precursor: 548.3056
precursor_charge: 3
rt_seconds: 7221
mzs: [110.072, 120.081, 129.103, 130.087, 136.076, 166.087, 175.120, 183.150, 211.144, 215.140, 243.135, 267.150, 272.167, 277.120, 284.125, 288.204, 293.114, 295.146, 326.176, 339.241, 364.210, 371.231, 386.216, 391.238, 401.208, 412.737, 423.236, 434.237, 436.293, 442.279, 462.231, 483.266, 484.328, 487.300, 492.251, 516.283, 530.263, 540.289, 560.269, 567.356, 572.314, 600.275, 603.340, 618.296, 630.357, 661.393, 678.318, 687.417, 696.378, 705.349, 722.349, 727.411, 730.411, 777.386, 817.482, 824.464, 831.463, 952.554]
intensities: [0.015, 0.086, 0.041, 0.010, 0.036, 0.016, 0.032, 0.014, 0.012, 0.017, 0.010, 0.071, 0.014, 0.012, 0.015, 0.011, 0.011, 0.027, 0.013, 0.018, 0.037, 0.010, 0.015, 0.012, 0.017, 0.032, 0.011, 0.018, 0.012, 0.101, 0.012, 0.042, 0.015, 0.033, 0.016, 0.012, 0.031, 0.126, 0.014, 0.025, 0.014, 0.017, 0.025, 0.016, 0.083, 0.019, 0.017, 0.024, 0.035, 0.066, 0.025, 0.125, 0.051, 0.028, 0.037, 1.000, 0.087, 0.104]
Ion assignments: 824.46 (y8) | 727.41 (y7) | 952.55 (y9) | 120.08 (imm(F)) | 630.36 (y6) | 267.15 (a2) | 364.21 (y7(2+)) | 175.12 (y1) | 412.74 (y8(2+)) | 295.15 (b2) | 434.24 (y4) | 339.24 (PLK internal) | 284.13 (ADP internal) | 183.15 (PL-28 internal) | 211.14 (PL internal) | 436.29 (PLKP internal) | 516.28 (y5-17) | 391.24 (PPPV internal)
Ranking:
#1 FFADPLKPPPVGTTR (confident)
PTMs: none | Chemical formula: C78H119N19O20 | Calculated monoisotopic mass: 1641.8879 Da | Precursor mass error: +4.3 ppm | Matched intensity: 60% | Residues whose order the peaks leave open: A3-L6, P10-V11, G12-T14

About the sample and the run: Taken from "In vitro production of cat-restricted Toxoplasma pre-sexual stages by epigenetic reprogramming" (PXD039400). Organisms in this study: Homo sapiens and Toxoplasma gondii RH. Experimental condition: strain: RH AP2XII-1 mAID / AP2XI-2 mAID; material: infected human foreskin fibroblast cells; genotype: AP2XII-1 and AP2XI-2 conditional double knockdown (auxin-inducible degron); treatment: indole-3-acetic acid (AP2 depletion); time: 48 h; medium: DMEM with 10% fetal bovine serum. enzyme=trypsin. The instrument in this experiment was Q Exactive HF.